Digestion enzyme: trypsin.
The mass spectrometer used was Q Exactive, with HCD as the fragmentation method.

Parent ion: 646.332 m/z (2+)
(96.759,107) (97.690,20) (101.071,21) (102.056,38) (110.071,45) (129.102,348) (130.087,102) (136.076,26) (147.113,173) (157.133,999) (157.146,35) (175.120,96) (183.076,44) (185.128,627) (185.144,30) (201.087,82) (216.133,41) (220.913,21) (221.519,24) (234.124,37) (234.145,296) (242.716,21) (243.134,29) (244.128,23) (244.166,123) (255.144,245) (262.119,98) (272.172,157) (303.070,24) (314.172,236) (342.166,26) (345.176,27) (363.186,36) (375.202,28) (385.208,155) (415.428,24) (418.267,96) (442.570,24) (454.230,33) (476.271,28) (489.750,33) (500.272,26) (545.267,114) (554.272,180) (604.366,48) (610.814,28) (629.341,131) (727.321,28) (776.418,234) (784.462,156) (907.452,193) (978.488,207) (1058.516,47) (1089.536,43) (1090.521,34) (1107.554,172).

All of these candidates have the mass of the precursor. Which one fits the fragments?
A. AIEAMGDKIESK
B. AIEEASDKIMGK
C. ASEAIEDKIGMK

Choice A (AIEAMGDKIESK). b and y ions with a match: 16 for A, 8 for B and 2 for C.

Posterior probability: 99%
Marked peaks: 147.11: y1; 234.15: y2; 363.19: y3; 476.27: y4; 604.37: y5; 776.42: y7; 907.45: y8; 454.23: y8++; 978.49: y9; 489.75: y9++; 554.27: y10++; 610.81: y11++; 185.13: b2; 314.17: b3; 385.21: b4; 1058.52: b10; 129.10: y1-H2O; 130.09: y1-NH3; 216.13: y2-H2O; 345.18: y3-H2O; 545.27: y10-H2O++; 157.13: a2; 183.08: EA-H2O internal; 201.09: EA internal; 243.13: IE internal; 244.13: DK internal; 102.06: imm(E)